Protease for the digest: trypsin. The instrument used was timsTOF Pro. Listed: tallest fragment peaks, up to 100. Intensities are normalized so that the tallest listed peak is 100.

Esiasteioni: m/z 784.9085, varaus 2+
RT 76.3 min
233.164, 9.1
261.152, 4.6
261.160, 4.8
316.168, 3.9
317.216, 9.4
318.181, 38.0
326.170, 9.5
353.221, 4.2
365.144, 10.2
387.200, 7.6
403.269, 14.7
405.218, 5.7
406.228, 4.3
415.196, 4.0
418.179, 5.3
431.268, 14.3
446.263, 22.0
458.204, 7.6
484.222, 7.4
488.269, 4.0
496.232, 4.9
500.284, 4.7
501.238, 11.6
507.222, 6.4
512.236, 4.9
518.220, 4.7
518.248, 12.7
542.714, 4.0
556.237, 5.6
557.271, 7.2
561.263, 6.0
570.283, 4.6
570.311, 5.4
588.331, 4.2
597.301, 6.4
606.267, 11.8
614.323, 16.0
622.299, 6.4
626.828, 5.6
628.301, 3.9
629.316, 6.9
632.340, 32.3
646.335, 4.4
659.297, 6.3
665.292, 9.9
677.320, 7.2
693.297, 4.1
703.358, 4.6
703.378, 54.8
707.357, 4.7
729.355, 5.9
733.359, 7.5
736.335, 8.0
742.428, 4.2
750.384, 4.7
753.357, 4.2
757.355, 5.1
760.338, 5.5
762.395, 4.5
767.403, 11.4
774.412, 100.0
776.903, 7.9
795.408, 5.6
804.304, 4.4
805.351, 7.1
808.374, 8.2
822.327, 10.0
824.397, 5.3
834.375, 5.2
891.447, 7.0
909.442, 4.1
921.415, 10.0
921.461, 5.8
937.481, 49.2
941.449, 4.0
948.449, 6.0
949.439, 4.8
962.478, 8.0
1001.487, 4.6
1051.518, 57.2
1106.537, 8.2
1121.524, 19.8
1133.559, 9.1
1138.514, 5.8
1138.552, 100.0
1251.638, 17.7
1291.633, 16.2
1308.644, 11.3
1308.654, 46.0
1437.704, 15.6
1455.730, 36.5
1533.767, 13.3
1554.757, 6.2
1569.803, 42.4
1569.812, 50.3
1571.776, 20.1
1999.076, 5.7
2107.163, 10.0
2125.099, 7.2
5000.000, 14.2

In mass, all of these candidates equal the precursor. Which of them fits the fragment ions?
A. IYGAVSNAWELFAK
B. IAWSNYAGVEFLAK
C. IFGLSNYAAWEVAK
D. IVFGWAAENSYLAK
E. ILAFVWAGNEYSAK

C. Matching b and y ions: 3 for A, 2 for B, 15 for C, 1 for D and 1 for E.

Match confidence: 99%
Fragment assignments: a2 (233.164), b2 (261.160), y3 (317.216), b3 (318.181), internal-SNY (365.144), a4 (403.269), internal-WEV (415.196), b4 (431.268), y4 (446.263), internal-AAWE (458.204), b5-H2O (500.284), y10-NH3 2+ (561.263), b6-H2O (614.323), b6 (632.340), y6 (703.378), a7 (767.403), y7 (774.412), b7 (795.408), b9 (937.481), y9 (1051.518), b10-NH3 (1106.537), y10-NH3 (1121.524), y10 (1138.552), y11 (1251.638), y12-NH3 (1291.633), y12 (1308.654), y13-H2O (1437.704), y13 (1455.730)